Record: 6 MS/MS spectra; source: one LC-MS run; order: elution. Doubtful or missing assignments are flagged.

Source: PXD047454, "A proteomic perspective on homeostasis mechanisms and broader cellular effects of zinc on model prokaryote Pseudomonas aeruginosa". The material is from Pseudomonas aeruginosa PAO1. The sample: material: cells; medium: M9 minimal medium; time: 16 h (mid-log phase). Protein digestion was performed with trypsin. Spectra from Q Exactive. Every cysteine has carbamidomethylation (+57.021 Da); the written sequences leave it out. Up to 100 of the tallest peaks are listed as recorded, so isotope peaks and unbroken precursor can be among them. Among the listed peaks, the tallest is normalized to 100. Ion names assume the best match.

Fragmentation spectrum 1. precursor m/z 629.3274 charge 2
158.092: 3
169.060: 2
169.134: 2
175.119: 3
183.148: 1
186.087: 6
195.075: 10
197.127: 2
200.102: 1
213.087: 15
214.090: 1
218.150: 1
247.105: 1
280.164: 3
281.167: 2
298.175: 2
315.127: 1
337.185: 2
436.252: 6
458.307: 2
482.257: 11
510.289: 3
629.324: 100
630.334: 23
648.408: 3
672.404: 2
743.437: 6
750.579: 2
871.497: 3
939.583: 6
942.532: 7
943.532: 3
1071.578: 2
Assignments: 158.09: a2, 169.06: b2-NH3, 175.12: y1, 186.09: b2, 315.13: b3, 436.25: y8++, 672.40: y6, 743.44: y7, 871.50: y8, 942.53: y9, 943.53: y9 13C, 1071.58: y10
Interpretation: NAEAQAELAALR with an M+1 precursor (90%)
Modified residues: none
Chemical formula: C52H89N17O19
Neutral mass: 1256.640 Da (M+1 peak)

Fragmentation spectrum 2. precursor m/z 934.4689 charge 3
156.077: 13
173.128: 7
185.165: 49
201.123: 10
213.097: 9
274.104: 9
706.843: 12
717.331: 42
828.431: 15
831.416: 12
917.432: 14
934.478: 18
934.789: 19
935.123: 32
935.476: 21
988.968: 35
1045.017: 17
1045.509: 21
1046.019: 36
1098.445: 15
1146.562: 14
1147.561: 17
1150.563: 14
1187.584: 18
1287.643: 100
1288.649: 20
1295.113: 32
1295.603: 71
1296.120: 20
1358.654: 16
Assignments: 185.17: a2, 274.10: internal-SEG, 717.33: y6, 828.43: b16++, 917.43: y16++, 1045.02: y19++, 1146.56: y10, 1147.56: b22-NH3++, 1295.11: y24++
Interpretation: LVSEGNILAAAELSHQTNTLPEVCGR with a sodium ion in place of a proton (+21.982 Da) (unlocalised) (40%) or other (60%)
Neutral mass: 2800.385 Da

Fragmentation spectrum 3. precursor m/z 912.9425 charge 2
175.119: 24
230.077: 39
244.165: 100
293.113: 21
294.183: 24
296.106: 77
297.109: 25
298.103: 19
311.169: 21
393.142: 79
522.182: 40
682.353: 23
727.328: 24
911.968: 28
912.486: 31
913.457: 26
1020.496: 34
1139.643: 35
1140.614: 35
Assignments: 230.08: b2, 244.17: y2, 293.11: internal-YE, 393.14: b3, 522.18: b4, 1020.50: y10
Interpretation: NDYEVAIGTFEGAVDPK (80%) or other (20%)
Neutral mass: 1823.870 Da

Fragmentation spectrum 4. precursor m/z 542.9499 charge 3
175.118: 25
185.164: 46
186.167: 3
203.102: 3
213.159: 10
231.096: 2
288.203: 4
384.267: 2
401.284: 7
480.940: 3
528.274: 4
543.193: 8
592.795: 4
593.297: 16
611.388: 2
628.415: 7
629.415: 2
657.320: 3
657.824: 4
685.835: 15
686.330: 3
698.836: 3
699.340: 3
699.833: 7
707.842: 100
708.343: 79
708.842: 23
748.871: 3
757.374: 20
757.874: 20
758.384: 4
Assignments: 175.12: y1, 185.16: a2, 186.17: a2 13C, 203.10: internal-TE-CO, 213.16: b2, 231.10: internal-TE, 288.20: y2, 384.27: y3-NH3, 401.28: y3, 528.27: y8++, 592.80: y9++, 611.39: y5-NH3, 628.42: y5, 629.42: y5 13C, 657.32: y10++, 657.82: y10++ 13C, 698.84: y11-H2O++, 699.34: y11-NH3++, 707.84: y11++, 708.34: y11++ 13C, 708.84: y11++ 13C2, 748.87: y12-NH3++, 757.37: y12++, 757.87: y12++ 13C
Interpretation: LVTEEEFENIIIR, carrying a sodium ion in place of a proton (+21.982 Da) at an undetermined site (90%)
Neutral mass: 1625.828 Da

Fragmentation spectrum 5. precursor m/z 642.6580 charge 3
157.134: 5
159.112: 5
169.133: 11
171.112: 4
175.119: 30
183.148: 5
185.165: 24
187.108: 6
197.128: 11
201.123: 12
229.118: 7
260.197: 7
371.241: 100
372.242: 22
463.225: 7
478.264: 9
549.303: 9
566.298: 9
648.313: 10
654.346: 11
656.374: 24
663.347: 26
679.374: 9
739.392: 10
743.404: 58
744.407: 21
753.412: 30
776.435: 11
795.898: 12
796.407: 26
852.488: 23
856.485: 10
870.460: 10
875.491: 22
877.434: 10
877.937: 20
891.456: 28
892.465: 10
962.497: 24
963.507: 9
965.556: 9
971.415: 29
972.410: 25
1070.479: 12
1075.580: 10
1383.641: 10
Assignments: 169.13: internal-PV-CO, 171.11: internal-GL, 175.12: y1, 197.13: internal-PV, 201.12: internal-LS, 229.12: internal-EV, 371.24: y3, 372.24: y3 13C, 656.37: y6, 743.40: y7, 744.41: y7 13C, 795.90: y15++, 856.49: y8, 877.43: y16++, 877.94: y16++ 13C, 971.42: b9, 972.41: b9 13C, 1070.48: b10
Interpretation: ATYNADAIEVLSGLDPVR and a sodium ion in place of a proton (+21.982 Da), position not fixed by the fragments (40%) or other (60%)
Neutral mass: 1924.952 Da

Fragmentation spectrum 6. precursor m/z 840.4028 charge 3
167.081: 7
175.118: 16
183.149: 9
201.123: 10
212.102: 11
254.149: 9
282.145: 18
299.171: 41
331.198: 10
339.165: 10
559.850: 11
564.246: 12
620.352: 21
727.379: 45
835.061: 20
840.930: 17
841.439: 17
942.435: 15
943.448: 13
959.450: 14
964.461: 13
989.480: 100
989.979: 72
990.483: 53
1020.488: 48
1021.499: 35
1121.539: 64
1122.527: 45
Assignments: 175.12: y1, 212.10: internal-PN, 282.15: b3-NH3, 299.17: b3, 339.17: b4-NH3, 564.25: b6, 620.35: y5, 942.44: b10-NH3, 959.45: b10, 1020.49: y10, 1021.50: y10 13C, 1121.54: y11, 1122.53: b11
Interpretation: QGLGADPNALYYITGGGNDFLQGR plus a sodium ion in place of a proton (+21.982 Da), site not determined (40%) or other (60%)
Neutral mass: 2518.187 Da